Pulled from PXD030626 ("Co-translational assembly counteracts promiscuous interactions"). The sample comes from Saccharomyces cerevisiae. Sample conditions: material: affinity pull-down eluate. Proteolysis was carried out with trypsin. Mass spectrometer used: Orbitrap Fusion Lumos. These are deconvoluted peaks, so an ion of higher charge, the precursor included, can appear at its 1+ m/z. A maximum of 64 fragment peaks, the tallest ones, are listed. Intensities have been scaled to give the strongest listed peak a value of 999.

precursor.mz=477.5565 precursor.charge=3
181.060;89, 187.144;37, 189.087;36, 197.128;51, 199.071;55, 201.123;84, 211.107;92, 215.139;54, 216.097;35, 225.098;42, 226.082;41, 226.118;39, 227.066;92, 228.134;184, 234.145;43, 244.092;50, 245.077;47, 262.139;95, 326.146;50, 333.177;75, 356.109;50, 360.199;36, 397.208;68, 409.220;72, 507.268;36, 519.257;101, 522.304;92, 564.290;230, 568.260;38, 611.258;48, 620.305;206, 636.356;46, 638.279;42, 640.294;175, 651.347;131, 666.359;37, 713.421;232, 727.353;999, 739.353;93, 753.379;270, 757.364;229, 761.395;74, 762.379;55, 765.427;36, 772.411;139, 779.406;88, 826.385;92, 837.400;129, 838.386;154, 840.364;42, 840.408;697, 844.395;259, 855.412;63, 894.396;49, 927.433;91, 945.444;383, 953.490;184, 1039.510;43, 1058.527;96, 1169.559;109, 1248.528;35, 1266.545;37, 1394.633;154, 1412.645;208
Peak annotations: a2 at 216.097; b2-H2O at 226.082; b2-NH3 at 227.066; b2 at 244.092; y2 at 262.139; int(TSH) at 326.146; y3 at 333.177; b3-NH3 at 356.109; y4 at 519.257; y5 at 620.305; y6-H2O at 739.353; y6 at 757.364; y7-H2O at 826.385; y7 at 844.395; b8-H2O at 894.396; y8-H2O at 927.433; y8 at 945.444; y9 at 1058.527; y10-H2O at 1169.559; b11-H2O at 1266.545
Possible sequences:
1. QDELTSHTWADK, probability 99%
Error: +0.2 ppm
Matched intensity: 29%
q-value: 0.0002
Protein: Autophagy-related protein 27 (ATG27, P46989)
Taxon: Saccharomyces cerevisiae
Order not fixed by the main ion series: Q1-D2, D11-K12